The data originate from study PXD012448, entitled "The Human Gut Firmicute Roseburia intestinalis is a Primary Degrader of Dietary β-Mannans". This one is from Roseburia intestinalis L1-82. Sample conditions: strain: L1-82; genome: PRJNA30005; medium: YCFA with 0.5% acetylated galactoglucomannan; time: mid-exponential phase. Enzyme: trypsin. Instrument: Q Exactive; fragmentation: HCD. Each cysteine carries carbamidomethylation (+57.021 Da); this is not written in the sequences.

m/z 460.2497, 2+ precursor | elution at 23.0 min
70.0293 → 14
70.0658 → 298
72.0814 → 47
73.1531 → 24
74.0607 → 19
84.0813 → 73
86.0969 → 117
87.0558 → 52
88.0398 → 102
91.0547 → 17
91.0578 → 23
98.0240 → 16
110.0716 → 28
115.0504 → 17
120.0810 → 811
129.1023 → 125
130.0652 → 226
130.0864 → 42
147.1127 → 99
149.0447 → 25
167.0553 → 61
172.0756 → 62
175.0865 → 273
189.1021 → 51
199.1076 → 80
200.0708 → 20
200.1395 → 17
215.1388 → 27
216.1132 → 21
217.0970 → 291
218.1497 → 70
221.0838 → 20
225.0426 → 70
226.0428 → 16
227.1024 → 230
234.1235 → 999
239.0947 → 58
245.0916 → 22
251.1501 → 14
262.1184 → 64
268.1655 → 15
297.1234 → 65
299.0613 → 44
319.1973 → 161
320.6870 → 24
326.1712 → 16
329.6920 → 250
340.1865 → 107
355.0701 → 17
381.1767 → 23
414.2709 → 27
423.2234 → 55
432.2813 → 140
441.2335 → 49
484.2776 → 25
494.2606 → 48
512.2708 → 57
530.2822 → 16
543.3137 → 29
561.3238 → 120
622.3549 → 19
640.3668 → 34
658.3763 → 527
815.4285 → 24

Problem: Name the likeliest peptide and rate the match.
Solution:
  NFPELTAK, 99%

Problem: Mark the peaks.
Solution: 147.1127 [y1] | 218.1497 [y2] | 319.1973 [y3] | 432.2813 [y4] | 561.3238 [y5] | 658.3763 [y6] | 329.6920 [y6++] | 262.1184 [b2] | 129.1023 [y1-H2O] | 130.0864 [y1-NH3] | 200.1395 [y2-H2O] | 414.2709 [y4-H2O] | 543.3137 [y5-H2O] | 640.3668 [y6-H2O] | 320.6870 [y6-H2O++] | 245.0916 [b2-NH3] | 87.0558 [a1] | 234.1235 [a2] | 199.1076 [internal-PE-CO] | 215.1388 [internal-LT] | 227.1024 [internal-PE] | 340.1865 [internal-PEL] | 441.2335 [internal-PELT] | 512.2708 [internal-PELTA] | 70.0658 [immonium P] | 74.0607 [immonium T] | 84.0813 [immonium K-NH3] | 86.0969 [immonium L/I] | 120.0810 [immonium F]

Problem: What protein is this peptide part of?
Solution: Glucokinase (ROSINTL182_06685, C7G9V5), residues 230 to 237 (shared; other genes: 1).

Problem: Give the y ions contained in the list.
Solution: y1, y2, y3, y4, y5 and y6.

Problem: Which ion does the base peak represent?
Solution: It is a2 at m/z 234.1235: the first 2 residues (NF), charge 1+, minus CO.